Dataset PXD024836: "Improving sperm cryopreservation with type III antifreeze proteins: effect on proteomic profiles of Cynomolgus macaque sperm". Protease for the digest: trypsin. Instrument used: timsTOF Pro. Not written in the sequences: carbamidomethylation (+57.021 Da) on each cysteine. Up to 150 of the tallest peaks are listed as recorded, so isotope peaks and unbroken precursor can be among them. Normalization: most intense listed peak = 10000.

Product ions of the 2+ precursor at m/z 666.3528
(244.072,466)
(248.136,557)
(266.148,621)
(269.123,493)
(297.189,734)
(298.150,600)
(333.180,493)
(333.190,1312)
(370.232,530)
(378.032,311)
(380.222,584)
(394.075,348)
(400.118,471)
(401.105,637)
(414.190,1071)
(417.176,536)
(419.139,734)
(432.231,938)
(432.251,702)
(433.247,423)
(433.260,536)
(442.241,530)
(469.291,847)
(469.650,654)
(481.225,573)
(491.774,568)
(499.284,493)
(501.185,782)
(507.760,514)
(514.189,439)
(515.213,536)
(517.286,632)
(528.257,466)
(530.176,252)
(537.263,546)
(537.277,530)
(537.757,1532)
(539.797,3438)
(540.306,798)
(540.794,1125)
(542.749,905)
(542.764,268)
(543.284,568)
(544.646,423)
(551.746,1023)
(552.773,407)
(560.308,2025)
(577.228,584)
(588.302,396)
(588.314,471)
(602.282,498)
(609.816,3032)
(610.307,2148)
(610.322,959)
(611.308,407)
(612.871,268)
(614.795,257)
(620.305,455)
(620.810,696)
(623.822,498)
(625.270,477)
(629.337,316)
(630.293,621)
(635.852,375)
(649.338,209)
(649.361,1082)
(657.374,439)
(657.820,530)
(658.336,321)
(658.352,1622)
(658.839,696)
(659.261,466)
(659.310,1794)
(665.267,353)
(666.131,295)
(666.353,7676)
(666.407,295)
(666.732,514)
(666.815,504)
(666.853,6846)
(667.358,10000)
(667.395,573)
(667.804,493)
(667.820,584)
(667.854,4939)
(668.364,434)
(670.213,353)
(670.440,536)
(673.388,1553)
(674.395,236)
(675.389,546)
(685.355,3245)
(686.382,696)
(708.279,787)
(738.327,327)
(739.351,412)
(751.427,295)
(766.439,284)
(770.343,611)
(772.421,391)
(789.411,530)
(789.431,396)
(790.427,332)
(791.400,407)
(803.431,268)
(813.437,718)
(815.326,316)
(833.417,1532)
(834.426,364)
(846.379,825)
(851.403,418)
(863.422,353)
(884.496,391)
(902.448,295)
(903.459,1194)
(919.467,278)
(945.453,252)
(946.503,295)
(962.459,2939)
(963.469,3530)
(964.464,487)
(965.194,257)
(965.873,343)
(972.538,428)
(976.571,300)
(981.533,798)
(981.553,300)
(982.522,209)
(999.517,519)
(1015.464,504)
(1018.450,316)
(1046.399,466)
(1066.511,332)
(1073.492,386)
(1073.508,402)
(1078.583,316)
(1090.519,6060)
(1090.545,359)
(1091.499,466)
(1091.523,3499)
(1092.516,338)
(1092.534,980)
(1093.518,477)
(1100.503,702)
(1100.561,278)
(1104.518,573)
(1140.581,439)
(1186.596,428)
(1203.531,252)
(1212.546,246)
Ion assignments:
333.19 y3
432.25 y4
499.28 b4
543.28 y5-NH3
560.31 y5
609.82 y10++
610.32 y10++ isotope
659.31 b5
666.35 p++
673.39 y6
674.40 y6 isotope
833.42 y7
834.43 y7 isotope
962.46 y8
963.47 y8 isotope
964.46 y8 2nd isotope
999.52 b8
1073.51 y9-NH3
1090.52 y9
1091.52 y9 isotope
1092.52 y9 2nd isotope
1092.53 y9 2nd isotope
1100.56 b9
Proposed peptide: LKQECLQVTGR
Est. probability: 0.99
Mods: only the fixed ones; Calculated mass: 1330.7027 Da; Bond coverage: 9 of 10; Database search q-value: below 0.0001; Observed mass: 1330.691 Da; Order not shown by the fragments: G10-R11